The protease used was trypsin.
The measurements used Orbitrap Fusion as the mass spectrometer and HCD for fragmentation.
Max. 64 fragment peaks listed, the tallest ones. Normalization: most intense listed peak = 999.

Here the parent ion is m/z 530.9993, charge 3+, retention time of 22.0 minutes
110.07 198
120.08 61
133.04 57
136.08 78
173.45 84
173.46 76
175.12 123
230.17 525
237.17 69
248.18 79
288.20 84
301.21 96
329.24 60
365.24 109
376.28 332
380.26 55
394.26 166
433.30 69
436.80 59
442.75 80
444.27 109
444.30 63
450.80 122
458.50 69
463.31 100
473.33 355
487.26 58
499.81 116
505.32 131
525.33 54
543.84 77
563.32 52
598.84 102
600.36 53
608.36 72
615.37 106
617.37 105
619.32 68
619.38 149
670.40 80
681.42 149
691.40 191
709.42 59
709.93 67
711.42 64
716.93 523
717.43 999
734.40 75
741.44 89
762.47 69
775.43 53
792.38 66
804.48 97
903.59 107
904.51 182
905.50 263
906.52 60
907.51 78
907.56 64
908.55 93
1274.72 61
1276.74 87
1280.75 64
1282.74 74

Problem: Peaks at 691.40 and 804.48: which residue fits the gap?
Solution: A residue mass of 113.08, that of leucine or isoleucine (L/I), matches the observed gap of 113.08.

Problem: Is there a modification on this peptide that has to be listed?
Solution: Yes, namely a TMT 6/10/11-plex tag on the N-terminus, a TMT 6/10/11-plex tag on K2 and a TMT 6/10/11-plex tag on K7.

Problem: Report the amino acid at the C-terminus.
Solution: That is lysine (K).

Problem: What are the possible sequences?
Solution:
* [+229.1629]-AK[+229.1629]ELWEK[+229.1629]: very strong

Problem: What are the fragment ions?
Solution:
whole tag 230.17
b1 301.21
y1 376.28
b3^2+ 394.26
b4^2+ 450.80
y2 505.32
b5^2+ 543.84
b6^2+ 608.36
y3 691.40
y4 804.48

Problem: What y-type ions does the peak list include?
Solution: y1, y2, y3 and y4.

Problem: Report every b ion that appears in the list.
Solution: b1, b3, b4, b5 and b6.